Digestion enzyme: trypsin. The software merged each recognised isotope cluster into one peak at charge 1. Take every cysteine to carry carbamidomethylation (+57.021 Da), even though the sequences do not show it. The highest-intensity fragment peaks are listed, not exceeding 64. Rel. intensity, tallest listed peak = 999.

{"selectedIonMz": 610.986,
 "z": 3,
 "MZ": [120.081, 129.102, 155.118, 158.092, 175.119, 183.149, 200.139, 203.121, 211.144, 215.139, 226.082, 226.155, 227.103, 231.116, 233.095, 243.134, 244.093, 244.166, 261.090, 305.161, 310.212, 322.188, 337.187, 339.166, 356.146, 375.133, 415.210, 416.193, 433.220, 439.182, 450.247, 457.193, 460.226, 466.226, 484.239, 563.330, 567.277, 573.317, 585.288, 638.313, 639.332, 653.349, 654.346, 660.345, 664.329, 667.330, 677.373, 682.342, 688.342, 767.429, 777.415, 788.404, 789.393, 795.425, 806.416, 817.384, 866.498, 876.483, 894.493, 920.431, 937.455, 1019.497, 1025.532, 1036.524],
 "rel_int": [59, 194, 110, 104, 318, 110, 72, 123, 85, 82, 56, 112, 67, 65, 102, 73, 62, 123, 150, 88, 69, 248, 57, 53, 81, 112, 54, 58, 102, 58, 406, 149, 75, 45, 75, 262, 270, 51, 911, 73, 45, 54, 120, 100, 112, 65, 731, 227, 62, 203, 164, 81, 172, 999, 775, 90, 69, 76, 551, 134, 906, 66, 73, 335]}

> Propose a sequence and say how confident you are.
KPEETPIVMENIQFR
Confidence: almost certain, 99%

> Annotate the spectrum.
y1 175.119, y2 322.188, y3 450.247, y4 563.330, y5 677.373, y6 806.416, y7 937.455, y8 1036.524, b2 226.155, b4 484.239, b5 585.288, b6 682.342, b7 795.425, b8 894.493, b9 1025.532, y1-NH3 158.092, y2-NH3 305.161, y3-NH3 433.220, y5-NH3 660.345, y6-H2O 788.404, y6-NH3 789.393, y7-NH3 920.431, y7-H2O²⁺ 460.226, y8-NH3 1019.497, b3-H2O 337.187, b4-H2O 466.226, b5-H2O 567.277, b6-H2O 664.329, b7-H2O 777.415, b8-H2O 876.483, a6 654.346, a7 767.429, a8 866.498, PI-CO internal 183.149, VM-CO internal 203.121, PI internal 211.144, EN-H2O internal 226.082, PE internal 227.103, VM internal 231.116, ME-CO internal 233.095, EN internal 244.093, ME internal 261.090, PIV internal 310.212, PEE internal 356.146, MEN internal 375.133, PEET internal 457.193, PEETPI internal 667.330, F immonium 120.081

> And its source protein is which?
Fatty acid synthase (SFRICE_016610, A0A2H1WN88, Spodoptera frugiperda), residues 976 to 990 (other genes whose proteins hold it: 2).

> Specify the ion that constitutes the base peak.
The peak at m/z 795.425 belongs to b7, i.e. the first 7 residues (KPEETPI), charge 1+.

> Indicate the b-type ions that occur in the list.
b2, b4, b5, b6, b7, b8 and b9.

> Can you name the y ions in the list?
y1, y2, y3, y4, y5, y6, y7 and y8.